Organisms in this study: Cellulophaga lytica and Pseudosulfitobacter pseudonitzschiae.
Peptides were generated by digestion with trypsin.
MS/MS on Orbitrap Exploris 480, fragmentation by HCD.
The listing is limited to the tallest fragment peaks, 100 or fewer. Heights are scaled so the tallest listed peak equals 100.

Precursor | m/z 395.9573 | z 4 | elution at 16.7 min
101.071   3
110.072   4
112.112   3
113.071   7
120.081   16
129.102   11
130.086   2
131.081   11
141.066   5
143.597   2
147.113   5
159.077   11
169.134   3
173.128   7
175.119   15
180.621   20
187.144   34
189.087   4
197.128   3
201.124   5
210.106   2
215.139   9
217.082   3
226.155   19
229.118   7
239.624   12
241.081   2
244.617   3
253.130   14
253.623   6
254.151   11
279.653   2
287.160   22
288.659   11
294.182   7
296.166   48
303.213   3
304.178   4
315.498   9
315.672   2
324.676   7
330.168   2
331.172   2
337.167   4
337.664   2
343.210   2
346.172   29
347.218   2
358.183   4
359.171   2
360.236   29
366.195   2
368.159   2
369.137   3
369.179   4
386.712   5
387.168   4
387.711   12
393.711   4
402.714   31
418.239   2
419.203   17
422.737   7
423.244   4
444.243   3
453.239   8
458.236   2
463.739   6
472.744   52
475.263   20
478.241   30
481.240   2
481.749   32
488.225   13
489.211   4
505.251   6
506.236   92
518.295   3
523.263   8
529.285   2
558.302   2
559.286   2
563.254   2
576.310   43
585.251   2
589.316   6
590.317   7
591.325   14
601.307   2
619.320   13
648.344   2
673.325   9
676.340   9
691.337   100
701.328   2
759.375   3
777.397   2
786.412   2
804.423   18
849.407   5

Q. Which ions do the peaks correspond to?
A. {"175.119": "y1 +R", "303.213": "y2 +K", "360.236": "y3 +G", "180.621": "y3 2+", "475.263": "y4 +D", "576.310": "y5 +T", "288.659": "y5 2+", "691.337": "y6 +D", "346.172": "y6 2+", "804.423": "y7 +I", "402.714": "y7 2+", "453.239": "y8 2+ +T", "481.749": "y9 2+ +G", "304.178": "b2 +FR", "419.203": "b3 +D", "210.106": "b3 2+", "506.236": "b4 +S", "253.623": "b4 2+", "619.320": "b5 +I", "676.340": "b6 +G", "777.397": "b7 +T", "143.597": "y2-NH3 2+", "343.210": "y3-NH3", "458.236": "y4-NH3", "558.302": "y5-H2O", "559.286": "y5-NH3", "279.653": "y5-H2O 2+", "673.325": "y6-H2O", "337.167": "y6-H2O 2+", "786.412": "y7-H2O", "393.711": "y7-H2O 2+", "472.744": "y9-H2O 2+", "529.285": "y10-H2O 2+", "488.225": "b4-H2O", "489.211": "b4-NH3", "244.617": "b4-H2O 2+", "601.307": "b5-H2O", "759.375": "b7-H2O", "478.241": "a4", "591.325": "a5", "648.344": "a6", "131.081": "internal GT-CO", "141.066": "internal GT-H2O", "159.077": "internal GT", "173.128": "internal SI-CO", "187.144": "internal TI-CO", "189.087": "internal DT-CO", "197.128": "internal TI-H2O", "201.124": "internal SI", "215.139": "internal TI", "217.082": "internal DT", "229.118": "internal ID", "330.168": "internal TID", "120.081": "immonium F"}

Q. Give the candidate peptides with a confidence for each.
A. FRDSIGTIDTDGKR (99%)

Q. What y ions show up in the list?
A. y1, y2, y3, y4, y5, y6, y7, y8 and y9.

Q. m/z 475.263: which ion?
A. m/z 475.263 = y4; the last 4 residues (DGKR), charge 1+.

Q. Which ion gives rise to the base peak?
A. Ion: y6. m/z: 691.337. Corresponds to the last 6 residues (DTDGKR), charge 1+.